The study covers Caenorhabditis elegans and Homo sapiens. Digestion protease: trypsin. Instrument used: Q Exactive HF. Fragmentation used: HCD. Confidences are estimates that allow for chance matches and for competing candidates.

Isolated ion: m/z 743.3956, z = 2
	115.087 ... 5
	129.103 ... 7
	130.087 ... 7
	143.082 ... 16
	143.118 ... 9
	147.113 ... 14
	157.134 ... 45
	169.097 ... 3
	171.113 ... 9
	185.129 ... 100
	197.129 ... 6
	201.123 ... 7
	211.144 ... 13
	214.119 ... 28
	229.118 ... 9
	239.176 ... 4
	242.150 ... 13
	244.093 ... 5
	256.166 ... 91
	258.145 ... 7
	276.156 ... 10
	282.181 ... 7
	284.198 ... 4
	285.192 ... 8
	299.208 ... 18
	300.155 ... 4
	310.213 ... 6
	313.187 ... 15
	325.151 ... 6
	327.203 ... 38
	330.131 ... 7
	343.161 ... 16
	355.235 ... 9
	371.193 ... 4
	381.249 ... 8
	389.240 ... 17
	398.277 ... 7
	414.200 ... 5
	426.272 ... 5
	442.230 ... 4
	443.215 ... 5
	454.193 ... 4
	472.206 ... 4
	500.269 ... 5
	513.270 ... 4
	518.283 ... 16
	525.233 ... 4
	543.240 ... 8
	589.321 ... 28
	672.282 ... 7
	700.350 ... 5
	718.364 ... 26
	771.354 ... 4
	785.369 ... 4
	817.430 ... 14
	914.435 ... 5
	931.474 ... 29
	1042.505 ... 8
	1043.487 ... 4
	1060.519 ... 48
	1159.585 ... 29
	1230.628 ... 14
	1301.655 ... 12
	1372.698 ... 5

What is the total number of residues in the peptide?
Residue count: 14.

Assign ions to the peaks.
147.113,y1
276.156,y2
389.240,y3
518.283,y4
589.321,y5
718.364,y6
817.430,y7
931.474,y8
1060.519,y9
1159.585,y10
1230.628,y11
1301.655,y12
1372.698,y13
185.129,b2
256.166,b3
327.203,b4
426.272,b5
129.103,y1-H2O
130.087,y1-NH3
258.145,y2-H2O
500.269,y4-H2O
700.350,y6-H2O
1042.505,y9-H2O
1043.487,y9-NH3
157.134,a2
299.208,a4
398.277,a5
115.087,internal-AA-CO
143.082,internal-AA
143.118,internal-AV-CO
171.113,internal-AV
201.123,internal-VE-CO
214.119,internal-NV
229.118,internal-VE
242.150,internal-AAV
244.093,internal-EN
300.155,internal-AVE
313.187,internal-AAAV
325.151,internal-VEN-H2O
330.131,internal-EAE
343.161,internal-VEN
371.193,internal-AAVE
414.200,internal-AVEN
442.230,internal-VENV
443.215,internal-EAEL
472.206,internal-ENVE

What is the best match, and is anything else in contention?
1) LAAAVENVEAELEK - high, 99%

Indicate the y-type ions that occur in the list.
y1, y2, y3, y4, y5, y6, y7, y8, y9, y10, y11, y12 and y13.

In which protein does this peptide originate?
Ribosome-binding protein 1 (tcc-1, Q9GRZ9, Caenorhabditis elegans), residues 341 to 354.